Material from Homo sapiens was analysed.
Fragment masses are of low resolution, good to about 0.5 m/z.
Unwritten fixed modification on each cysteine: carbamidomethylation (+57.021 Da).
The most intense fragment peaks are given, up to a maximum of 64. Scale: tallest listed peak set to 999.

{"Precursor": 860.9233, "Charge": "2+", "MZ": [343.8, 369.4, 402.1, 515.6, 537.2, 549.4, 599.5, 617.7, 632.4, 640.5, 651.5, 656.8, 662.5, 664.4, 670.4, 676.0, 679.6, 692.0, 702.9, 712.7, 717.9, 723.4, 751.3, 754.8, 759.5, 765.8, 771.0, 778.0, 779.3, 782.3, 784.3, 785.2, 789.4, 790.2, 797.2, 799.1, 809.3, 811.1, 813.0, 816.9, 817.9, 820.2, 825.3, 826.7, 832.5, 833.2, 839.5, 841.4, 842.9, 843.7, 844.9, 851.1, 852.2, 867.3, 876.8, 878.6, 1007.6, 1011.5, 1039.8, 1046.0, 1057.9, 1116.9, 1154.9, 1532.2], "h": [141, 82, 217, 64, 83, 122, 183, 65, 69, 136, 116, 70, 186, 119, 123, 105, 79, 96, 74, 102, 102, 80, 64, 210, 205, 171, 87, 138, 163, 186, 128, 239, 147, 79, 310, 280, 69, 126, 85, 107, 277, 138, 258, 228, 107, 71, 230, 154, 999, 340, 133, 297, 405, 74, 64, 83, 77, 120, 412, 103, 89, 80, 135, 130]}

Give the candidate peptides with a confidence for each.
(ac)-M(ox)ETFDPTELPELLK [99%]

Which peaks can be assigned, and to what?
599.5 (y5); 712.7 (y6 +L); 841.4 (y7 +E); 1039.8 (y9 +PT); 1154.9 (y10 +D); 651.5 (y11(2+) +F); 779.3 (b6); 402.1 (b3-18); 549.4 (b4-18); 664.4 (b5-18); 751.3 (a6); 852.2 (precursor-18(2+))

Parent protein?
DNA primase small subunit (PRIM1, P49642), residues 1 to 14.